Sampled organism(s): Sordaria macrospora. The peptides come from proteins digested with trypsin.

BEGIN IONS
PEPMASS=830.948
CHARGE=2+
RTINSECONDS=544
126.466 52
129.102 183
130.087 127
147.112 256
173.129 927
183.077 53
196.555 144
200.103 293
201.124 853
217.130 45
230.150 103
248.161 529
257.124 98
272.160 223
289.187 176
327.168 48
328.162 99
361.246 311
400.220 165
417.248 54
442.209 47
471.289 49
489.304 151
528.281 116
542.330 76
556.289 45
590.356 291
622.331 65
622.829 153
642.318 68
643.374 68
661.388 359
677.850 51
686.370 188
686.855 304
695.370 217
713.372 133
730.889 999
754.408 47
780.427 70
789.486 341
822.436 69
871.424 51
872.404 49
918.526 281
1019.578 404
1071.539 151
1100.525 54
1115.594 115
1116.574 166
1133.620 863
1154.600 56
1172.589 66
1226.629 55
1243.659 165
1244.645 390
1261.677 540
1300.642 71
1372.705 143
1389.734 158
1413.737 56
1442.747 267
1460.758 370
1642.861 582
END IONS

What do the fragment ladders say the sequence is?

The neutral mass is 1659.881 Da for the 2+ precursor at m/z 830.948.

y-ion ladder, read starting at the C-terminus, from H2O plus a proton (19.018):
y1 147.112: +128.094 = K
y2 248.161: +101.049 = T
y3 361.246: +113.085 = L/I
y4 489.304: +128.058 = Q
y5 590.356: +101.052 = T
y6 661.388: +71.032 = A
y7 789.486: +128.098 = K
y8 918.526: +129.040 = E
y9 1019.578: +101.052 = T
y10 1133.620: +114.042 = N
y11 1261.677: +128.057 = Q
y12 1389.734: +128.057 = Q
y13 1460.758: +71.024 = A
From the end of the y ladder to the whole peptide (MH+): 200.13 = a mass that would fit L/I + S, or T + V

From a start of one proton (1.007), the b ions read from the N-terminal end:
b2 201.124: +200.117 = a mass that would fit L/I + S, or T + V
b3 272.160: +71.036 = A
b4 400.220: +128.060 = Q
b5 528.281: +128.061 = Q
b6 642.318: +114.037 = N
b8 872.404: +230.086 = a mass that would fit E + T
b10 1071.539: +199.135 = a mass that would fit A + K
b11 1172.589: +101.050 = T
b12 1300.642: +128.053 = Q
b13 1413.737: +113.095 = L/I
Whole peptide (MH+, less water) minus the last b ion: 229.14 = a mass that would fit K + T

Combined: <200.117>AQQNTEKATQLTK. These steps give only the mass of each gap. Each L may be isoleucine.

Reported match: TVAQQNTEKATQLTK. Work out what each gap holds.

200.117: TV, 200.116 by calculation
The whole peptide comes to 1659.879 Da, against 1659.881 measured.

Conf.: confident
Peak identities:
147.112: y1
248.161: y2
361.246: y3
489.304: y4
590.356: y5
661.388: y6
789.486: y7
918.526: y8
1019.578: y9
1133.620: y10
1261.677: y11
1389.734: y12
695.370: y12^2+
1460.758: y13
730.889: y13^2+
780.427: y14^2+
201.124: b2
272.160: b3
400.220: b4
528.281: b5
642.318: b6
872.404: b8
1071.539: b10
1172.589: b11
1300.642: b12
1413.737: b13
129.102: y1-H2O
130.087: y1-NH3
230.150: y2-H2O
471.289: y4-H2O
643.374: y6-H2O
1115.594: y10-H2O
1116.574: y10-NH3
1243.659: y11-H2O
1244.645: y11-NH3
622.331: y11-H2O^2+
622.829: y11-NH3^2+
1372.705: y12-NH3
686.370: y12-H2O^2+
686.855: y12-NH3^2+
1442.747: y13-H2O
173.129: a2
822.436: precursor-NH3^2+
200.103: internal AQ
257.124: internal QQ
328.162: internal AQQ